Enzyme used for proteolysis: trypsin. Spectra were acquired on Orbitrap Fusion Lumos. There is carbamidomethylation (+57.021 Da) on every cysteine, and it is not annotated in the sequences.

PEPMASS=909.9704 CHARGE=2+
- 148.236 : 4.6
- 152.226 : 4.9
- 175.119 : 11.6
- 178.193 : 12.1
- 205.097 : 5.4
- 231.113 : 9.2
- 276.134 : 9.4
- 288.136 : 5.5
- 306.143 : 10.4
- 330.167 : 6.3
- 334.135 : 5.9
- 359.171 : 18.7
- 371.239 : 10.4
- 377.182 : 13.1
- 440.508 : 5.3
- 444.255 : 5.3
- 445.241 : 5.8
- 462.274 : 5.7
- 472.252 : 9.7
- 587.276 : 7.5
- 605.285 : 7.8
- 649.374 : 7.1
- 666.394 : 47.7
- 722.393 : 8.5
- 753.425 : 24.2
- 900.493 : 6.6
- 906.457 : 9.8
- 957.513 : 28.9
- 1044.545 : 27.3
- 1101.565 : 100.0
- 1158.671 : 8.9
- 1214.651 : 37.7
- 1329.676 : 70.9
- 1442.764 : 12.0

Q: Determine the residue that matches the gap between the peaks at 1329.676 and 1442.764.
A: The gap amounts to 113.088; the matching residue is leucine or isoleucine (L/I) at residue mass 113.084.

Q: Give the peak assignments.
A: y1 175.119; y3 371.239; y6 666.394; y7 753.425; y8 900.493; y9 957.513; y10 1044.545; y11 1101.565; y12 1214.651; y13 1329.676; y14 1442.764; b3 276.134; b4 377.182; b4-H2O 359.171; b5-H2O 472.252; b6-H2O 587.276; internal GF 205.097; internal GFT-H2O 288.136; internal GFT 306.143; internal TID 330.167

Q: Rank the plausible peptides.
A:
- AGFTIDLGSGFSPPTPVR [0.99]